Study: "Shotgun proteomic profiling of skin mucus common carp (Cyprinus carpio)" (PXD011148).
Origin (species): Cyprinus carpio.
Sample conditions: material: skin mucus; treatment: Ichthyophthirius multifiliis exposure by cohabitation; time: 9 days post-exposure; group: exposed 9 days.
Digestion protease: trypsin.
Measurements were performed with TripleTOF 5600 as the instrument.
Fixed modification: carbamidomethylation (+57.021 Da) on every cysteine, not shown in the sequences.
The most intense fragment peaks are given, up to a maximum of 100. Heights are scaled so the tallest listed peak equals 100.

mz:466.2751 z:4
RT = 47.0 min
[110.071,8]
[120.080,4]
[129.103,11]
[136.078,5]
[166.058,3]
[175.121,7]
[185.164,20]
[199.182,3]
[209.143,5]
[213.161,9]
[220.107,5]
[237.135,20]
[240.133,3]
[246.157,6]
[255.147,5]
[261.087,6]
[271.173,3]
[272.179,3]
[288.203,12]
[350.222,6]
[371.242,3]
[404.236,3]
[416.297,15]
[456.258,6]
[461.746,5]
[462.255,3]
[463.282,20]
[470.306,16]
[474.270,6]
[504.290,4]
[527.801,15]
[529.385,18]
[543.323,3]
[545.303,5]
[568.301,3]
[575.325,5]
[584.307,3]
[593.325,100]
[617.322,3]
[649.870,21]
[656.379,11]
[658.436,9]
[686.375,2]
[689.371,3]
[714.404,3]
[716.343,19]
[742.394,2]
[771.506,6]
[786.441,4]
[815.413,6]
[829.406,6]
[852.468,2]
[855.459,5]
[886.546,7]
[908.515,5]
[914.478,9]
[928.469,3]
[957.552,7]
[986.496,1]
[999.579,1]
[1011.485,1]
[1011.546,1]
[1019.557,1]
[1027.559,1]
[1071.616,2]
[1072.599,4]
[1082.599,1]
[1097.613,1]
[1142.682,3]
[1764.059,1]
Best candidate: VHLLEKANADLELKIR
Confidence: near certain
Modified residues: none
Molecular formula: C83H144N24O24
Bond coverage: 10 of 15
Residues the ladder does not order: V1-H2, L4-A7, N8-A9
Peak labels:
175.121	y1
288.203	y2
416.297	y3
529.385	y4
658.436	y5
771.506	y6
886.546	y7
1071.616	y9
237.135	b2
350.222	b3
271.173	y2-NH3
527.801	y9-NH3^2
209.143	a2
110.071	immonium H